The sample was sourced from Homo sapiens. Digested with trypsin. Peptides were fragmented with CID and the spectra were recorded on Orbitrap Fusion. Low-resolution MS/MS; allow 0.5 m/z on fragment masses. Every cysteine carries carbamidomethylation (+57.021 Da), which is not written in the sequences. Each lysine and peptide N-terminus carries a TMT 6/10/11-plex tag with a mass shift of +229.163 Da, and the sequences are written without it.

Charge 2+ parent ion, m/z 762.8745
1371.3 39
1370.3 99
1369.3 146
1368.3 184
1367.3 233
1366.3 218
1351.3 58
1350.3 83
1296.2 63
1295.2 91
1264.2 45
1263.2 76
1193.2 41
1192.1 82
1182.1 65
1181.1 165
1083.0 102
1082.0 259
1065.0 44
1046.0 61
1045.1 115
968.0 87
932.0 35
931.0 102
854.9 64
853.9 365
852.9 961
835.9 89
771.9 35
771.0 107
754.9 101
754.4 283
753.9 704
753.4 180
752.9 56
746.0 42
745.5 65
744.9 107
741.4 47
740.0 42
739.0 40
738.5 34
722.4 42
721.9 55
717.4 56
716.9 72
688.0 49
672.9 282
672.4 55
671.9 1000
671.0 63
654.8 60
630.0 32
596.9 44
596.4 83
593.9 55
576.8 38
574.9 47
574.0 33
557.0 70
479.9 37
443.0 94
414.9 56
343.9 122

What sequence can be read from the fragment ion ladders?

Neutral mass 1523.734 Da (precursor m/z 762.8745, 2+).

y series from the C-terminal end, starting value H2O + H+ (19.018):
y(n) 479.9: +460.9 = a gap that this step does not resolve
y(n) 593.9: +114.0 = N
y(n) 753.9: +160.0 = C(+57.02)
y(n) 852.9: +99.0 = V
y(n) 968.0: +115.1 = D
y(n) 1082.0: +114.0 = N
y(n) 1181.1: +99.1 = V
From the last y ion to the intact peptide (MH+): 343.6 = N with the terminal +229.16

b ladder as read from the N-terminus, with a proton (1.007) as the base:
b1 343.9: +342.9 = N with the terminal +229.16
b2 443.0: +99.1 = V
b3 557.0: +114.0 = N
b4 671.9: +114.9 = D
b5 771.0: +99.1 = V
b6 931.0: +160.0 = C(+57.02)
b7 1045.1: +114.1 = N
b8 1192.1: +147.0 = F
b9 1263.2: +71.1 = A
b10 1350.3: +87.1 = S
Remaining mass between the last b ion and MH+ - H2O: 156.4 = R

Record: peptide NVNDVCNFASR, matched; mass 1523.735 Da, calculated.

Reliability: confident, 99%
Identified fragments: 671.9 b4, 852.9 y7, 753.9 y6, 853.9 y7 isotope, 754.4 precursor-NH3^2+, 1082.0 y9, 753.4 precursor-H2O^2+, 1181.1 y10, 343.9 b1, 1045.1 b7, 771.0 b5, 1083.0 y9 isotope, 931.0 b6, 443.0 b2, 835.9 y7-NH3, 968.0 y8, 1350.3 b10, 1192.1 b8, 1263.2 b9, 557.0 b3, 1182.1 y10 isotope, 1046.0 b7 isotope, 654.8 b4-NH3, 1351.3 b10 isotope, 752.9 b5-H2O, 414.9 a2, 593.9 y5, 1264.2 b9 isotope, 1065.0 y9-NH3, 1193.2 b8 isotope, 576.8 y5-NH3, 479.9 y4, 932.0 b6 isotope, 771.9 b5 isotope